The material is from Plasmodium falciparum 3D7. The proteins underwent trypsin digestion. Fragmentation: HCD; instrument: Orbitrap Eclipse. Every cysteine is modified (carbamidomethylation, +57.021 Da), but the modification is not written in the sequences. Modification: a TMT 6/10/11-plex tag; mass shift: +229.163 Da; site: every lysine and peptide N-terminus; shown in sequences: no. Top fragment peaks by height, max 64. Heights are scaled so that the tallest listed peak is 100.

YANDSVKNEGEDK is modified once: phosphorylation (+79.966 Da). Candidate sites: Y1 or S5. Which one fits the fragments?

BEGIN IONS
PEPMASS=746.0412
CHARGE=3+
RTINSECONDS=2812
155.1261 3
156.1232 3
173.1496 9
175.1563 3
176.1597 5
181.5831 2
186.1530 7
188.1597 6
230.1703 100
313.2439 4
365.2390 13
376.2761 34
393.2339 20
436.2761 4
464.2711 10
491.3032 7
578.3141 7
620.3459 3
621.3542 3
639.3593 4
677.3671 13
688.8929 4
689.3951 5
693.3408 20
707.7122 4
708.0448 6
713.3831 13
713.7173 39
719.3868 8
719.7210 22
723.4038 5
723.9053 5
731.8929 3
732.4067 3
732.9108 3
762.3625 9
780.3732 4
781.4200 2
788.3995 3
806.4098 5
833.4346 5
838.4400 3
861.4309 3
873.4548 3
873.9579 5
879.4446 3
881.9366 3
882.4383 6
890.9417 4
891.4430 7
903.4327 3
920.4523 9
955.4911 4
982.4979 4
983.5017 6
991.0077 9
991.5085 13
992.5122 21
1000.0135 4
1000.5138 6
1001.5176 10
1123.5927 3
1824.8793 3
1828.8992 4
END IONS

Supporting ion data: b1 at 393.2339, b2 at 464.2711 and b4 at 693.3408. Fit: S5, not Y1. Modification site S5, peptide YANDS[Phospho]VKNEGEDK.

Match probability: 0.99
Assigned peaks: 230.1703 -> intact tag | 376.2761 -> y1 | 693.3408 -> b4 | 393.2339 -> b1 | 677.3671 -> y4 | 365.2390 -> a1 | 713.3831 -> parent-H3PO4^3 | 464.2711 -> b2 | 762.3625 -> b5-H3PO4 | 920.4523 -> y6 | 491.3032 -> y2 | 578.3141 -> b3 | 723.9053 -> y9-H3PO4^2 isotope | 689.3951 -> y8^2 isotope | 873.9579 -> y12-H3PO4^2 isotope | 723.4038 -> y9-H3PO4^2 | 806.4098 -> y5 | 780.3732 -> b9^2 | 436.2761 -> a2 | 639.3593 -> y7^2 | 688.8929 -> y8^2 | 861.4309 -> b6-H3PO4 | 788.3995 -> y5-H2O | 881.9366 -> b12-H3PO4^2 | 620.3459 -> y3 | 873.4548 -> y12-H3PO4^2 | 903.4327 -> y6-NH3